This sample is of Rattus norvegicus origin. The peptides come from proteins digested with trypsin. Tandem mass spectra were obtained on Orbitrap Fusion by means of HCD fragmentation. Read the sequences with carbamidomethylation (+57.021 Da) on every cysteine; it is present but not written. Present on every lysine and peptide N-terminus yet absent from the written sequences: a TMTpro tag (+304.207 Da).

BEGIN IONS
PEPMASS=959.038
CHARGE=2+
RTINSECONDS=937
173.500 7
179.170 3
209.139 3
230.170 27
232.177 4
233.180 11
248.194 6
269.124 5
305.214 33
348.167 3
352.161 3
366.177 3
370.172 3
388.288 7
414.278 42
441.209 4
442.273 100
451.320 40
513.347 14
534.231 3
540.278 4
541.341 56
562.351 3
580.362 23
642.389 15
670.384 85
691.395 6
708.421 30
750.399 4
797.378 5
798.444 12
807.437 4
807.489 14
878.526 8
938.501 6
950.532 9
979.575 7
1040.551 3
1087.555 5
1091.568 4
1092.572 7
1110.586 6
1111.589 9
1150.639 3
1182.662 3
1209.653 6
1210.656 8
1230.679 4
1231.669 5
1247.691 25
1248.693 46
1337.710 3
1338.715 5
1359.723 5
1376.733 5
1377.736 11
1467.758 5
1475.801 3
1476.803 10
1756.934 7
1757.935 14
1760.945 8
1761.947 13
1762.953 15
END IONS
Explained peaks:
m/z 269.12: PGN internal
m/z 305.21: tag ion
m/z 370.17: PGNT internal
m/z 414.28: a1
m/z 441.21: PGNTA internal
m/z 442.27: b1
m/z 451.32: y1
m/z 513.35: a2
m/z 540.28: PGNTAV internal
m/z 541.34: b2
m/z 562.35: y2-H2O
m/z 580.36: y2
m/z 642.39: a3
m/z 670.38: b3
m/z 691.40: y3-NH3
m/z 708.42: y3
m/z 807.49: y4
m/z 878.53: y5
m/z 938.50: b6
m/z 950.53: precursor-NH3(2+)
m/z 979.58: y6
m/z 1092.57: b8-H2O
m/z 1110.59: b8
m/z 1150.64: y8
m/z 1209.65: b9
m/z 1210.66: b9 isotope
m/z 1247.69: y9
m/z 1337.71: b10
m/z 1338.72: b10 isotope
m/z 1376.73: y10
m/z 1475.80: y11
Candidate: HVEPGNTAVQEK (confident, 99%)
Modifications: only the fixed ones
Molecular formula: C71[13C]14H139N19[15N]4O26
Calculated mass: 1916.0613 Da
Explained intensity: 68%
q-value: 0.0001
From protein: Hydroxyacylglutathione hydrolase, mitochondrial (Hagh, O35952)
Neutral mass: 1916.061 Da